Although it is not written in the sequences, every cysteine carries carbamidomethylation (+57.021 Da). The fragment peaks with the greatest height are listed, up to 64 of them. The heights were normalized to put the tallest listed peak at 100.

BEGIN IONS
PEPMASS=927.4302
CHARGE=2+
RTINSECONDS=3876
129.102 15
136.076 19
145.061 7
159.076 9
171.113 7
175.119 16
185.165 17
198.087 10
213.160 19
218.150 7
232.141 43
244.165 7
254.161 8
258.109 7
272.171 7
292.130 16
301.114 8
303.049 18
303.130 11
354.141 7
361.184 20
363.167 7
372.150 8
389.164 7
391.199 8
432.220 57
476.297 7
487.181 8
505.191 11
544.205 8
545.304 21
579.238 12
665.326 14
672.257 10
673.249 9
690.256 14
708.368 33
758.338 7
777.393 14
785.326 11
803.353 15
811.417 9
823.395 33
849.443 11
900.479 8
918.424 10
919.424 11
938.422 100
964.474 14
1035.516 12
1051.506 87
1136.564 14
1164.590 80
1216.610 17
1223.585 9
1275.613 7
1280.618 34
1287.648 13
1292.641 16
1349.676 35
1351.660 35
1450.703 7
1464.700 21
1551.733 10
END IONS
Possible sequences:
#1 ASGSSDGQLIDDYIAEGR 99%
Mods: none | Calculated mass: 1852.8439 Da | Precursor error: +1.0 ppm | Cleavages seen: 15 of 17 | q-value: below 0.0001 | From protein: UMP-CMP kinase (Esi_0189_0070, D7FPH2) | Location: 213-230 | Taxon: Ectocarpus siliculosus
Peak annotations:
* 136.076 = imm Y
* 145.061 = internal-SG
* 159.076 = b2
* 175.119 = y1
* 198.087 = b3-H2O
* 232.141 = y2
* 258.109 = internal-AEG
* 301.114 = internal-DGQ
* 303.130 = b4
* 361.184 = y3
* 372.150 = b5-H2O
* 432.220 = y4
* 487.181 = b6-H2O
* 505.191 = b6
* 544.205 = b7-H2O
* 545.304 = y5
* 672.257 = b8-H2O
* 673.249 = b8-NH3
* 708.368 = y6
* 803.353 = b9
* 823.395 = y7
* 918.424 = precursor-H2O^2
* 938.422 = y8
* 1051.506 = y9
* 1164.590 = y10
* 1275.613 = y11-NH3
* 1292.641 = y11
* 1349.676 = y12
* 1464.700 = y13
* 1551.733 = y14
Another precursor seems to contribute: VLAGYAGSTADALTLM[Oxidation]ER, charge 2, m/z 927.97; its peaks: b2 213.160, y5 665.326, y8 964.474, y9 1035.516, y10 1136.564, y12 1280.618, y13 1351.660

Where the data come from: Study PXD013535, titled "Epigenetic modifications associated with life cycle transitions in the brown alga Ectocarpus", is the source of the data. The sample was obtained from Ectocarpus siliculosus. The sample: strain: Ec32; material: histones from isolated nuclei; extract: acid-extracted histones, SDS-PAGE gel band, protease digest. Digestion protease: trypsin. Fragment spectra were generated by HCD and measured on Q Exactive HF-X.